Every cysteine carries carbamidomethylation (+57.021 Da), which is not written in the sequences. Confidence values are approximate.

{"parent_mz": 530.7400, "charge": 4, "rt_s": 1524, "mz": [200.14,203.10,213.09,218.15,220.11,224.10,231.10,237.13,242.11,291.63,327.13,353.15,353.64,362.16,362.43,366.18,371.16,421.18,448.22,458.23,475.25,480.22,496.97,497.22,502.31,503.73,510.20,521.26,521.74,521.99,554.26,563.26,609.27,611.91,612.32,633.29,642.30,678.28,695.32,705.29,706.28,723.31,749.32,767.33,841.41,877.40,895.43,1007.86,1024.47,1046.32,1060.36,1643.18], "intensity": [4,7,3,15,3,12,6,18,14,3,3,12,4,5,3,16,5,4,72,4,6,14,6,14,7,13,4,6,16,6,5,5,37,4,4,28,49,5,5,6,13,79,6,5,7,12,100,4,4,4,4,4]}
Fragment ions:
y2 +AK 218.15
y4 +QE 475.25
y8 895.43
y8 2+ 448.22
y9 +E 1024.47
y10 2+ +T 563.26
y12 2+ +GT 642.30
y16 2+ 877.40
b2 +VH 237.13
b3 +E 366.18
b4 +N 480.22
b5 +E 609.27
b6 +N 723.31
b6 2+ 362.16
y2-H2O 200.14
y4-NH3 458.23
y9-H2O 2+ 503.73
y10-H2O 2+ 554.26
y12-H2O 2+ 633.29
b6-H2O 705.29
b6-NH3 706.28
b6-H2O 2+ 353.15
b6-NH3 2+ 353.64
internal-TT 203.10
internal-TE-H2O 213.09
internal-TE 231.10
internal-PGEH 421.18
internal-PGEHQE 678.28
ID: VHENENIGTTEPGEHQEAK at M+1 (90%)
PTMs: none; Calculated monoisotopic mass: 2117.9614 Da; Explained intensity: 78%; Taxon: Homo sapiens; Measured neutral mass: 2118.931 Da (M+1 peak)

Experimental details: Organism of origin: Homo sapiens. The study characterises the protein content of microvesicles isolated from pooled human cerebrospinal fluid. Microvesicles from two CSF pools were separated by gel electrophoresis, and gel bands were analysed by high-sensitivity LC-MS/MS. Conditions of this sample: material: cerebrospinal fluid microvesicles. Peptides were generated by digestion with trypsin. How were the ions fragmented? By HCD.